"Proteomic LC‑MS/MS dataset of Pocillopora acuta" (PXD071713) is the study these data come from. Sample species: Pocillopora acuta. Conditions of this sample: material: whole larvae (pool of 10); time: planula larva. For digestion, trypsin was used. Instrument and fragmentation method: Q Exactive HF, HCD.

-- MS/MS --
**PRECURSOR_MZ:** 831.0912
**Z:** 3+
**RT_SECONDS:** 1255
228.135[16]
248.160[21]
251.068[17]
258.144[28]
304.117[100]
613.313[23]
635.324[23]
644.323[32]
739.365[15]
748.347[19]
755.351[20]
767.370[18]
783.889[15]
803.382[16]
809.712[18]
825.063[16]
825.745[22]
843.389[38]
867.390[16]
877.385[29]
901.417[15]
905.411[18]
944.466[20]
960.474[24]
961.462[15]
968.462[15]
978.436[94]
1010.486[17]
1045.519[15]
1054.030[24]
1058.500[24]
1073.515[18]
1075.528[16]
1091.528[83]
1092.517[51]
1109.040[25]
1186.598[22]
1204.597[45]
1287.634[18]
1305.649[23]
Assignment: SAVQSVKDENKTILTEEQNETK (confidence 0.99)
Modified residues: none
Mass error: +2.7 ppm
Protein: Annexin (PMEA_00013081, A0AAU9WXR4)
Precursor neutral mass: 2490.252 Da
Residues whose order the peaks leave open: S1-V3, Q4-V6, K7-E9, E17-E20, T21-K22
Labelled peaks:
m/z 978.436: y8
m/z 1091.528: y9
m/z 1204.597: y10
m/z 644.323: b12++
m/z 877.385: y7
m/z 258.144: b3
m/z 1109.040: y19-NH3++
m/z 960.474: y16++
m/z 1058.500: b10
m/z 1305.649: y11
m/z 635.324: b12-H2O++
m/z 1186.598: b11
m/z 248.160: y2
m/z 944.466: b9
m/z 748.347: y6
m/z 1073.515: y9-H2O
m/z 1287.634: b12
m/z 228.135: int VQ